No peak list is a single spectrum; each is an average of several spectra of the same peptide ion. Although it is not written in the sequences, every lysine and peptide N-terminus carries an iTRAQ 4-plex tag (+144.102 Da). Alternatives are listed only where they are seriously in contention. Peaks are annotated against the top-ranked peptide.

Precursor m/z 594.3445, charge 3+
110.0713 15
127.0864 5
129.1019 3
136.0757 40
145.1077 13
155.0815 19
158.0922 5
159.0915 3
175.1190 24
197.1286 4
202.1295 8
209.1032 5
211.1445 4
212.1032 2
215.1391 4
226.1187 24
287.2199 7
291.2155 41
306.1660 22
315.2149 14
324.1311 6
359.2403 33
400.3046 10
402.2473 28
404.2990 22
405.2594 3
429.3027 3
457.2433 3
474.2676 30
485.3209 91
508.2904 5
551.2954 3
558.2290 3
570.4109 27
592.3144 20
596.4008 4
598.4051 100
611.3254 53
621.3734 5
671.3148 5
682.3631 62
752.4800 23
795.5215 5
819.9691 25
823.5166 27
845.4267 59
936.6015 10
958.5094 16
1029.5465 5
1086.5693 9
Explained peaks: 175.1190 is y1, 359.2403 is y3, 474.2676 is y4, 611.3254 is y5, 306.1660 is y5(2+), 682.3631 is y6, 845.4267 is y7, 958.5094 is y8, 1029.5465 is y9, 1086.5693 is y10, 592.3144 is y11(2+), 202.1295 is b1, 315.2149 is b2, 485.3209 is b4, 598.4051 is b5, 752.4800 is b7, 823.5166 is b8, 936.6015 is b9, 158.0922 is y1-NH3, 457.2433 is y4-NH3, 287.2199 is a2, 400.3046 is a3, 570.4109 is a5, 795.5215 is a8, 127.0864 is int. PG-CO, 155.0815 is int. PG, 209.1032 is int. AH, 211.1445 is int. LP, 226.1187 is int. PGA, 324.1311 is int. AHD, 110.0713 is immonium H, 136.0757 is immonium Y, 145.1077 is intact tag
Rank 1: GLLGLPGALYAHDALR - firm, 99%
Mods: only the fixed ones
Monoisotopic mass: 1780.0117 Da
Share of listed intensity explained: 83%
Cleavages seen: 13 of 15

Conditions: Derived from Plasmodium falciparum. The peptide ions were fragmented by HCD.